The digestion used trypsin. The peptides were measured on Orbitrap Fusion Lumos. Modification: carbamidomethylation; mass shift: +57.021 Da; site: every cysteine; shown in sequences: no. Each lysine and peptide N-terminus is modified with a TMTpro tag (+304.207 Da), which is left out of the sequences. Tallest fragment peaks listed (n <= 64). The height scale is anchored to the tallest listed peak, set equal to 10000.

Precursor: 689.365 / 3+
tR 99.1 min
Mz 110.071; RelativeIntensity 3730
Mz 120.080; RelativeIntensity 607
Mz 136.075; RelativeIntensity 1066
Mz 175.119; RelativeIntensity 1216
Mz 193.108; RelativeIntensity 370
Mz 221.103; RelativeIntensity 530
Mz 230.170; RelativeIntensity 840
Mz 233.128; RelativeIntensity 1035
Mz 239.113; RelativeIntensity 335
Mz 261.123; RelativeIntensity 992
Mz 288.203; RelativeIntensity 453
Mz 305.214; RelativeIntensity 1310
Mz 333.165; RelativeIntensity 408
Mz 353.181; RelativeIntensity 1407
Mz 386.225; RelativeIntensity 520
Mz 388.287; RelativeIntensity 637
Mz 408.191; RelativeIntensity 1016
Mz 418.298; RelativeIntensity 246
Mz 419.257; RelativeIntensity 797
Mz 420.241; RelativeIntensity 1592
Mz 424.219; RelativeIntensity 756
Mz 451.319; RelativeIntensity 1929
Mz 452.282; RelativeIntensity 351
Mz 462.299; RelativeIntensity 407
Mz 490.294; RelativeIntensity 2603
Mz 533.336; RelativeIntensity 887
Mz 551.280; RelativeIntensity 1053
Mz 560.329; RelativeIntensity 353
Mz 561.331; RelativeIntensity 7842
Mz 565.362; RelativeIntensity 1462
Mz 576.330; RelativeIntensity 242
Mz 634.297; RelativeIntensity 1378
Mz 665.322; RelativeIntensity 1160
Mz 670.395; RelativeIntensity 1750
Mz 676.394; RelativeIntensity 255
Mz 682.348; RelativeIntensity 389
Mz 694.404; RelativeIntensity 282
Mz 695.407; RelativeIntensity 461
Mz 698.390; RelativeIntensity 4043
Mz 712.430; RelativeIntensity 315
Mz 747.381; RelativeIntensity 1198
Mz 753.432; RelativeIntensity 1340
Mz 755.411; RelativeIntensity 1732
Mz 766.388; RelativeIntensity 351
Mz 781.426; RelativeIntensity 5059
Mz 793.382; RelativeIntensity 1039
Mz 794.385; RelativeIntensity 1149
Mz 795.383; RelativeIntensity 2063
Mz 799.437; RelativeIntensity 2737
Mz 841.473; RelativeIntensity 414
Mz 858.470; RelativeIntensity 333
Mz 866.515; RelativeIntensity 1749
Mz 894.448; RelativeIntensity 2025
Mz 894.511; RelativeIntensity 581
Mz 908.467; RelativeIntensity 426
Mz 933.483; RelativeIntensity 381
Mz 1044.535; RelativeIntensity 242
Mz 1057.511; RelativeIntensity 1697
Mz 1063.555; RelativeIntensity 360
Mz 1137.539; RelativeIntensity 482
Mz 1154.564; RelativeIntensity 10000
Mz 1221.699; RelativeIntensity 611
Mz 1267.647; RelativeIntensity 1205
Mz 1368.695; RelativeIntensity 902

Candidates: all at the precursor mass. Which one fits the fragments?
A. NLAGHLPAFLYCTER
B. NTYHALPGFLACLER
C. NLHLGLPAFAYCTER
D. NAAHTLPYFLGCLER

The answer is D.

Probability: 0.99
Identified fragments:
  1154.56 y9
  561.33 b3
  781.43 b5-18
  698.39 b4
  110.07 Imm-H
  799.44 b5
  490.29 b2
  894.45 y7
  670.40 a4
  1057.51 y8
  634.30 y5
  305.21 intact tag
  175.12 y1
  1267.65 y10
  747.38 y6
  136.08 Imm-Y
  233.13 internal-PY-28
  408.19 internal-PYF
  261.12 internal-PY
  1368.70 y11
  533.34 a3
  419.26 b1
  120.08 Imm-F
  894.51 b6-18
  221.10 internal-HT-18
  1137.54 y9-17
  462.30 a2
  239.11 internal-HT